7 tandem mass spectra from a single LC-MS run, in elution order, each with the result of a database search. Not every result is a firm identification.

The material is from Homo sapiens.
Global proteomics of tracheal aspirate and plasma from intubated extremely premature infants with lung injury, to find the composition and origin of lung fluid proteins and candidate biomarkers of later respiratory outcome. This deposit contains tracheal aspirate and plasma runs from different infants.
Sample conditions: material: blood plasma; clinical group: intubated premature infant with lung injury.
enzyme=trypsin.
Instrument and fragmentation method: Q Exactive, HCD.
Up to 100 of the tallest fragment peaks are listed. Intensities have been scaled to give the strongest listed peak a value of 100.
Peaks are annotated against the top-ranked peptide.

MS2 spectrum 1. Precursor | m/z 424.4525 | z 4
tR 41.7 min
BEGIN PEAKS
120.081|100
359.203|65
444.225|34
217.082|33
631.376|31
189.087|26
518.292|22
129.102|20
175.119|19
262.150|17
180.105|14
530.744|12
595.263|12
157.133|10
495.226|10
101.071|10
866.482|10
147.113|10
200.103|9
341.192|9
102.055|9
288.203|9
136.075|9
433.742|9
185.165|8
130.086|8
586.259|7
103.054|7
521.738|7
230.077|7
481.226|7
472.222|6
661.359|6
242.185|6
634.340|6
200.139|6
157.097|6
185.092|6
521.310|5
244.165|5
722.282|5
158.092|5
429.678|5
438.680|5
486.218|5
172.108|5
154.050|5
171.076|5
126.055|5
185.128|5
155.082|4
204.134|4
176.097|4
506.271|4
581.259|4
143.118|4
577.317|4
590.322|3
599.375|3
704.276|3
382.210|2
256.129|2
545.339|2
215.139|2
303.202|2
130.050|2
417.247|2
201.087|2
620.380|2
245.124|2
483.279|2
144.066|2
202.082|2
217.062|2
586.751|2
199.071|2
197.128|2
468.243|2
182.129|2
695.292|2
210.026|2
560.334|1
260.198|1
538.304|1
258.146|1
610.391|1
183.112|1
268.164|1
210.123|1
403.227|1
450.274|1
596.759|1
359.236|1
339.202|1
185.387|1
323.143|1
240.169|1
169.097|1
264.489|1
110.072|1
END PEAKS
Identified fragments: 175.119 y1 +R, 262.150 y2 +S, 359.203 y3 +P, 180.105 y3 2+, 506.271 y4 +F, 217.082 b2 +ES, 722.282 b6, 438.680 b8 2+ +PG, 495.226 b9 2+ +I, 530.744 b10 2+ +A, 595.263 b11 2+ +E, 158.092 y1-NH3, 245.124 y2-NH3, 341.192 y3-H2O, 199.071 b2-H2O, 704.276 b6-H2O, 429.678 b8-H2O 2+, 486.218 b9-H2O 2+, 521.738 b10-H2O 2+, 586.259 b11-H2O 2+, 102.055 a1, 189.087 a2, 155.082 internal PG, 157.097 internal PS-CO, 157.133 internal IA-CO, 185.092 internal PS, 185.128 internal IA, 201.087 internal AE, 268.164 internal PGI, 339.202 internal PGIA, 468.243 internal PGIAE, 110.072 Imm-H, 120.081 Imm-F
Likeliest peptide: ESSSH[Carbamidomethyl]HPGIAEFPSR
Probability correct: 35%
Runners-up: ESSSHH[Carbamidomethyl]PGIAEFPSR (confidence 35%); something unlisted (confidence 30%)

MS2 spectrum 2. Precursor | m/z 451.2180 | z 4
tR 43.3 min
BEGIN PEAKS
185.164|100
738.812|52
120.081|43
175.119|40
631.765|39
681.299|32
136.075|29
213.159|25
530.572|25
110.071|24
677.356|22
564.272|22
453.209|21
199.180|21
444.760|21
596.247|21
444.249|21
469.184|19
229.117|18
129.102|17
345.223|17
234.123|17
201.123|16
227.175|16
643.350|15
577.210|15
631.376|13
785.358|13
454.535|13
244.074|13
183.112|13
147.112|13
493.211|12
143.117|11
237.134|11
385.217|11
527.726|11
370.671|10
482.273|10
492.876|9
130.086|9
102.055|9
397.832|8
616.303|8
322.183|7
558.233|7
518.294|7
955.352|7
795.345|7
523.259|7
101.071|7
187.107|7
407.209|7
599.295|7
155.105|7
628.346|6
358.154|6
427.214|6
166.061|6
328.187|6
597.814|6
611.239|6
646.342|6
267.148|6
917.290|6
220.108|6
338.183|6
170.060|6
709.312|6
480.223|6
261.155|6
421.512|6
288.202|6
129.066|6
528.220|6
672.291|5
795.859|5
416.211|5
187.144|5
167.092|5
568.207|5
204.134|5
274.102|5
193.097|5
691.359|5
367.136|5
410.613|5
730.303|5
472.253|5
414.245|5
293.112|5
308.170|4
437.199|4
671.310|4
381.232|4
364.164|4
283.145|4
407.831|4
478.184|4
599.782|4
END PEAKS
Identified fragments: 175.119 y1 +R, 955.352 y6, 478.184 y6 2+, 596.247 y8 2+ +HV, 397.832 y8 3+, 631.765 y9 2+ +A, 421.512 y9 3+, 681.299 y10 2+ +V, 454.535 y10 3+, 738.812 y11 2+ +D, 492.876 y11 3+, 530.572 y12 3+ +L, 213.159 b2 +LV, 672.291 y10-H2O 2+, 730.303 y11-NH3 2+, 185.164 a2, 308.170 internal VAH, 328.187 internal VLD, 102.055 Imm-E, 110.071 Imm-H, 493.211 y11 3+ M+1
Likeliest peptide: LVLDVAHVHEH[Carbamidomethyl]C[Carbamidomethyl]C[Carbamidomethyl]R
Probability correct: 35%
Runners-up: LVLDVAHVH[Carbamidomethyl]EHC[Carbamidomethyl]C[Carbamidomethyl]R (confidence 25%); LVLDVAHVHE[Carbamidomethyl]HC[Carbamidomethyl]C[Carbamidomethyl]R (confidence 10%); something unlisted (confidence 30%)

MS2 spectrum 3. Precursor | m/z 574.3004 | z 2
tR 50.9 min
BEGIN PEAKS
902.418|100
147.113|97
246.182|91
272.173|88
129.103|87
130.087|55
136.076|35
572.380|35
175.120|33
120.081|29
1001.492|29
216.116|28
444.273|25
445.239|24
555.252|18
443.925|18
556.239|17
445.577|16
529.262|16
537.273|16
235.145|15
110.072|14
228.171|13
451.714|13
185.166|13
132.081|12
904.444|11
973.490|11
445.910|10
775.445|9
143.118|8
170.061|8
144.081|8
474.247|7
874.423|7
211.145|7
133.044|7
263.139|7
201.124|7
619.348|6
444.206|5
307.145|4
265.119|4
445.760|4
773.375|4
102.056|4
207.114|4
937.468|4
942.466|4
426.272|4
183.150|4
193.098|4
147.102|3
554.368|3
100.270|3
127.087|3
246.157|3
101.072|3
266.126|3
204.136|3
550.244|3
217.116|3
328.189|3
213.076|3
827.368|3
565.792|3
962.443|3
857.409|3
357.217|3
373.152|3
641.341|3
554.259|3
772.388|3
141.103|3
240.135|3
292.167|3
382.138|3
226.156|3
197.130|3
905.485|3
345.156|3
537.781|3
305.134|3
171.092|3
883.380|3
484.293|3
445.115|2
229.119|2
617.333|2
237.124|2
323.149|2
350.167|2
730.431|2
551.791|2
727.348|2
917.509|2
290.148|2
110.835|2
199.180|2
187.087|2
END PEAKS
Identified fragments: 147.113 y1 +K, 246.182 y2 +V, 619.348 y5 +PFE, 775.445 y6 +R, 373.152 b2 +WE[Carbamidomethyl], 773.375 b5 +RPF, 902.418 b6 +E, 451.714 b6 2+, 1001.492 b7 +V, 129.103 y1-H2O, 130.087 y1-NH3, 228.171 y2-H2O, 357.217 y3-H2O, 345.156 a2, 874.423 a6, 973.490 a7, 565.792 parent-NH3 2+, 102.056 Imm-E, 120.081 Imm-F
Likeliest peptide: WE[Carbamidomethyl]RPFEVK
Probability correct: 40%
Runners-up: [Carbamidomethyl]-WERPFEVK (confidence 25%); something unlisted (confidence 35%)

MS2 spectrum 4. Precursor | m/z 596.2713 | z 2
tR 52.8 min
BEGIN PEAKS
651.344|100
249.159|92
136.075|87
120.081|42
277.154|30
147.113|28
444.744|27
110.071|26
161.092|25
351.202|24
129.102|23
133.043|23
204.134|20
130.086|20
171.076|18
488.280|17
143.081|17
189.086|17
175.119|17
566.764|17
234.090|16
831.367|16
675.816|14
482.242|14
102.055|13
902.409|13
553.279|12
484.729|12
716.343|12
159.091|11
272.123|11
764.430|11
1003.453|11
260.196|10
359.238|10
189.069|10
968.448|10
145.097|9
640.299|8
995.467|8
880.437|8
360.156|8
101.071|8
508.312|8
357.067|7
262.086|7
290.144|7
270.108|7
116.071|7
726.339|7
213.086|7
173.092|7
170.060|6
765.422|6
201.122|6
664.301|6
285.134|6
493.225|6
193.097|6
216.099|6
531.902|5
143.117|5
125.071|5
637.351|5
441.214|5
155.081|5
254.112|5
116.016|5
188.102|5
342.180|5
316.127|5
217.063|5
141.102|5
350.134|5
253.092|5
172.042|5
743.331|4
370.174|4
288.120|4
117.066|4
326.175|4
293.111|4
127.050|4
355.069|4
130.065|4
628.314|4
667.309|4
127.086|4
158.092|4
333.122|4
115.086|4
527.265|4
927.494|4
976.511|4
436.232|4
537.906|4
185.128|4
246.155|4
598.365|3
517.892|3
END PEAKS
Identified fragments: 147.113 y1 +K, 482.242 y3 +M[Carbamidomethyl]F, 553.279 y4 +A, 716.343 y5 +Y, 831.367 y6 +D, 902.409 y7 +A, 1003.453 y8 +T, 189.086 b2 +TS, 129.102 y1-H2O, 130.086 y1-NH3, 277.154 y2-NH3, 493.225 y8-H2O 2+, 171.076 b2-H2O, 272.123 b3-H2O, 161.092 a2, 270.108 internal TAD-H2O, 288.120 internal TAD, 350.134 internal ADY, 120.081 Imm-F, 136.075 Imm-Y
Likeliest peptide: TSTADYAM[Carbamidomethyl]FK
Probability correct: 45%
Runners-up: something unlisted (confidence 55%)

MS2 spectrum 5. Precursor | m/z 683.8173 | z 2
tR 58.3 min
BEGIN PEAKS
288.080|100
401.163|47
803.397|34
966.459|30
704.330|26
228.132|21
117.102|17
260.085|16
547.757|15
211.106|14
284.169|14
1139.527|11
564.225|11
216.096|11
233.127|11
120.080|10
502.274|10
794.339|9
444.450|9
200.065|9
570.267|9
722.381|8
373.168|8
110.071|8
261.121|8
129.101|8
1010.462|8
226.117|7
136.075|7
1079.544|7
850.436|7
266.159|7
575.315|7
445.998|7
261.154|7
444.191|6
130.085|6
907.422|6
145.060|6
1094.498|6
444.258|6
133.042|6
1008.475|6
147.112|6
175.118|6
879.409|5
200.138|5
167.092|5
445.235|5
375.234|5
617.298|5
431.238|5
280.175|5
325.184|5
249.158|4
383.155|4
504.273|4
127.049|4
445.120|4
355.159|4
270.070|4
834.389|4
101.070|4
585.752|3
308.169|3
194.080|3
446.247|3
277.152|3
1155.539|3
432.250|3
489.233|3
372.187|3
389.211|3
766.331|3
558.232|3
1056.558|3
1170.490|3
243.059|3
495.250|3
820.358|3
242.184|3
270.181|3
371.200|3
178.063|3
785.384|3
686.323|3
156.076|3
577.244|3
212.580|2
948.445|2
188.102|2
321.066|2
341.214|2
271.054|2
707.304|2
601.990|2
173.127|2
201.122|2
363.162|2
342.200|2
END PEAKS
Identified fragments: 147.112 y1 +K, 284.169 y2 +H, 431.238 y3 +F, 502.274 y4 +A, 617.298 y5 +D, 704.330 y6 +S, 803.397 y7 +V, 966.459 y8 +Y, 1079.544 y9 +L, 288.080 b2 +[Carbamidomethyl]-DD, 401.163 b3 +L, 564.225 b4 +Y, 129.101 y1-H2O, 130.085 y1-NH3, 266.159 y2-H2O, 686.323 y6-H2O, 785.384 y7-H2O, 948.445 y8-H2O, 270.070 b2-H2O, 383.155 b3-H2O, 145.060 a1, 260.085 a2, 373.168 a3, 249.158 internal LY-CO, 277.152 internal LY, 110.071 Imm-H, 120.080 Imm-F, 136.075 Imm-Y
Likeliest peptide: [Carbamidomethyl]-DDLYVSDAFHK
Probability correct: 55%
Runners-up: DD[Carbamidomethyl]LYVSDAFHK (confidence 10%); D[Carbamidomethyl]DLYVSDAFHK (confidence 10%); something unlisted (confidence 25%)

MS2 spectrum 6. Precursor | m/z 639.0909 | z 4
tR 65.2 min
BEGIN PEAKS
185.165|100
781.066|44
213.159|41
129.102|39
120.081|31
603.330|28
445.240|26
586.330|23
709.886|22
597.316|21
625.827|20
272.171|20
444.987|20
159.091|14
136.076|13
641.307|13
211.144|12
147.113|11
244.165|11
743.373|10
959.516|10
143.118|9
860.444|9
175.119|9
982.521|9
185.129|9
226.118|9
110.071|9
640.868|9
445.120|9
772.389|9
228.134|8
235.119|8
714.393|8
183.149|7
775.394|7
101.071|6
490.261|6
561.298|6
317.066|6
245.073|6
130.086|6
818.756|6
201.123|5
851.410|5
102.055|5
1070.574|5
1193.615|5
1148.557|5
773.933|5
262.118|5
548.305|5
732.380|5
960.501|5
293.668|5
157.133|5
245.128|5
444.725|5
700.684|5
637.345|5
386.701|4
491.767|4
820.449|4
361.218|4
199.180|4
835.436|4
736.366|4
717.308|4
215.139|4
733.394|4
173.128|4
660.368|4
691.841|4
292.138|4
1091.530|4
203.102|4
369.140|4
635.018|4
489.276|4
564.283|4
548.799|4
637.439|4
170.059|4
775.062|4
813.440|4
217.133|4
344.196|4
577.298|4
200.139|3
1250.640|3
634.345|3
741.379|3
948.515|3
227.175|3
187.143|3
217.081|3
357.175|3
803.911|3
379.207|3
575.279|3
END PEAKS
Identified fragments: 175.119 y1 +R, 361.218 y3 +VS, 490.261 y4 +E, 732.380 y6 +EI, 860.444 y7 +Q, 959.516 y8 +V, 577.298 y9 2+ +H[Carbamidomethyl], 1250.640 y10 +P, 625.827 y10 2+, 803.911 y13 2+ +NLE, 700.684 y17 3+, 743.373 y19 3+ +GA, 781.066 y20 3+ +L, 818.756 y21 3+ +I, 213.159 b2 +VI, 344.196 y3-NH3, 185.165 a2, 357.175 internal QEV, 379.207 internal LGAH, 101.071 Imm-Q, 102.055 Imm-E, 110.071 Imm-H
Likeliest peptide: VILGAHQEVNLEPH[Carbamidomethyl]VQEIEVSR
Probability correct: 45%
Runners-up: VILGAH[Carbamidomethyl]QEVNLEPHVQEIEVSR (confidence 15%); VILGAHQEVNLE[Carbamidomethyl]PHVQEIEVSR (confidence 5%); VILGAHQE[Carbamidomethyl]VNLEPHVQEIEVSR (confidence 5%); something unlisted (confidence 30%)

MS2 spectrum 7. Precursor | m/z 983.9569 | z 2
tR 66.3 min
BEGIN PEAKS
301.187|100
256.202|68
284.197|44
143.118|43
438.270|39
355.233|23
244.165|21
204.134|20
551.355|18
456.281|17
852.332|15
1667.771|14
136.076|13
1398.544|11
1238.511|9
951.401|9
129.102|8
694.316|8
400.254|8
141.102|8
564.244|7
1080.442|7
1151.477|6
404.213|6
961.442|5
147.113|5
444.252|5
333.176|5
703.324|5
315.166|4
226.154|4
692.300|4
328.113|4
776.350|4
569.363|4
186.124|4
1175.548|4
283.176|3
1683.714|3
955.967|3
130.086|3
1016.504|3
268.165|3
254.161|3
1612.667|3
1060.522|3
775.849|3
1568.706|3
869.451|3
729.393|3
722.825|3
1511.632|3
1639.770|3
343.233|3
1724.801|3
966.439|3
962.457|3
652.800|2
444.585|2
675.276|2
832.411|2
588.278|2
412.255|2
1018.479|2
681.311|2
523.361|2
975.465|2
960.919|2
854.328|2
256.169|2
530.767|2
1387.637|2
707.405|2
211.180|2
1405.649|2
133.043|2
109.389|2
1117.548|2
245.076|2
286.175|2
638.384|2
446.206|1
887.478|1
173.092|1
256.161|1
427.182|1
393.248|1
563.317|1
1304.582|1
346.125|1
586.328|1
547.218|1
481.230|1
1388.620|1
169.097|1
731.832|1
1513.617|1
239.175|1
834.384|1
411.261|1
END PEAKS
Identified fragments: 147.113 y1 +K, 204.134 y2 +G, 333.176 y3 +E, 404.213 y4 +A, 564.244 y5 +C[Carbamidomethyl], 692.300 y6 +Q, 852.332 y7 +C[Carbamidomethyl], 951.401 y8 +V, 1080.442 y9 +E, 1151.477 y10 +A, 1238.511 y11 +S, 1398.544 y12 +C[Carbamidomethyl], 1511.632 y13 +L, 1612.667 y14 +T, 1683.714 y15 +A, 284.197 b2 +[Carbamidomethyl]-LL, 355.233 b3 +A, 456.281 b4 +T, 569.363 b5 +L, 729.393 b6 +C[Carbamidomethyl], 1016.504 b9 +SAE, 129.102 y1-H2O, 130.086 y1-NH3, 186.124 y2-H2O, 315.166 y3-H2O, 547.218 y5-NH3, 675.276 y6-NH3, 438.270 b4-H2O, 551.355 b5-H2O, 869.451 b8-H2O, 143.118 a1, 256.202 a2, 173.092 internal AT, 268.165 internal LAT-H2O, 286.175 internal LAT, 446.206 internal ATLC[Carbamidomethyl], 133.043 Imm-C(cam)
Likeliest peptide: [Carbamidomethyl]-LLATLC[Carbamidomethyl]SAEVC[Carbamidomethyl]QC[Carbamidomethyl]AEGK
Probability correct: 75%
Runners-up: something unlisted (confidence 25%)